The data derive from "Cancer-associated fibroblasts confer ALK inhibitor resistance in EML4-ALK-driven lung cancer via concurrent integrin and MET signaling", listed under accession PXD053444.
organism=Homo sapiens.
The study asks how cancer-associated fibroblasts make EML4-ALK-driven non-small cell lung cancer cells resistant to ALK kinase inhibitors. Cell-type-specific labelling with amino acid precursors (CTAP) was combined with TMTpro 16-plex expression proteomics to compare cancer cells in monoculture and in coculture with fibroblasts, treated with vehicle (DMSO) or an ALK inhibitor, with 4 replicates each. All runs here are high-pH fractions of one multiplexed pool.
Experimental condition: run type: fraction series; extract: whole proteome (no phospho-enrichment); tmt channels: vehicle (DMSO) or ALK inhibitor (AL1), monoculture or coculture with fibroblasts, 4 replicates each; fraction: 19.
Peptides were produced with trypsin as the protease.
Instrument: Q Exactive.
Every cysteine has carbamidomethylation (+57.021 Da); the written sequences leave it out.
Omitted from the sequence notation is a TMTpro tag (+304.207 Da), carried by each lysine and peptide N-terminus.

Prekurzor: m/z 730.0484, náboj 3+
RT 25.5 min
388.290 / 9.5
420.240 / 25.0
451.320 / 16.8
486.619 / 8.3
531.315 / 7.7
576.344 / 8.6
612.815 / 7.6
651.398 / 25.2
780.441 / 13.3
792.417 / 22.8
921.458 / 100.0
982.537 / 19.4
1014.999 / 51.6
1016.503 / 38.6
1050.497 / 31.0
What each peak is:
451.320	y1
651.398	y3
780.441	y4
982.537	y6
420.240	b1
576.344	b2
792.417	b4
921.458	b5
1050.497	b6
Best match: DRSEEERTTEAEK
Assignment confidence: 0.99
Molecular formula: C77[13C]14H152N22[15N]4O35
Monoisotopic mass: 2187.1264 Da
Matched intensity: 68%
Source protein: Moesin (MSN, P26038)
Observed mass: 2187.123 Da